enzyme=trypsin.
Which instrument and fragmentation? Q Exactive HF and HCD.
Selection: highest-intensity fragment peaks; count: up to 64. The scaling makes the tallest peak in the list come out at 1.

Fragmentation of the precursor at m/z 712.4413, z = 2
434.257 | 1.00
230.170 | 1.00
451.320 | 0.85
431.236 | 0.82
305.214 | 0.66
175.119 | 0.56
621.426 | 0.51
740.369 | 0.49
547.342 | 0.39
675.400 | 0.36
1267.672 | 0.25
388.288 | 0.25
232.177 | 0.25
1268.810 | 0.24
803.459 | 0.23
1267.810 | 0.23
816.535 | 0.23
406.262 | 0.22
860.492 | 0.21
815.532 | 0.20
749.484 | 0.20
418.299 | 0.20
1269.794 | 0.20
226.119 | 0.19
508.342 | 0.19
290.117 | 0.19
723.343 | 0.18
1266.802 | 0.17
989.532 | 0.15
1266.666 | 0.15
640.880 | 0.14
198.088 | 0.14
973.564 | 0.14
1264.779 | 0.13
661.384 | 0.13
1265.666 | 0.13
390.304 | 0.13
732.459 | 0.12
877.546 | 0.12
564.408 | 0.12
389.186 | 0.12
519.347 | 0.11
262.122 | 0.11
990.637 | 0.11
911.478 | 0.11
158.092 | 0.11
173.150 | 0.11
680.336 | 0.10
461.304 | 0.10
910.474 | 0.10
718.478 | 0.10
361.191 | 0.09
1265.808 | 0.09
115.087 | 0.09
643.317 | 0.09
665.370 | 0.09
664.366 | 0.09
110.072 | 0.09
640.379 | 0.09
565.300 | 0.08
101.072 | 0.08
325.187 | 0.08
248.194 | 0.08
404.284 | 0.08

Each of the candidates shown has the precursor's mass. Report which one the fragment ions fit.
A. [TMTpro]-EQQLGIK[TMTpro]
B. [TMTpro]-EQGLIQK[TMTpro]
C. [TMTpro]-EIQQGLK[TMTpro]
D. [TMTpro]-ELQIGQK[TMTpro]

Candidate C: [TMTpro]-EIQQGLK[TMTpro].

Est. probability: 99%
What each peak is:
451.320  y1
564.408  y2
621.426  y3
749.484  y4
877.546  y5
434.257  b1
547.342  b2
675.400  b3
803.459  b4
973.564  b6
732.459  y4-NH3
406.262  a1
519.347  a2
101.072  immonium Q
305.214  tag ion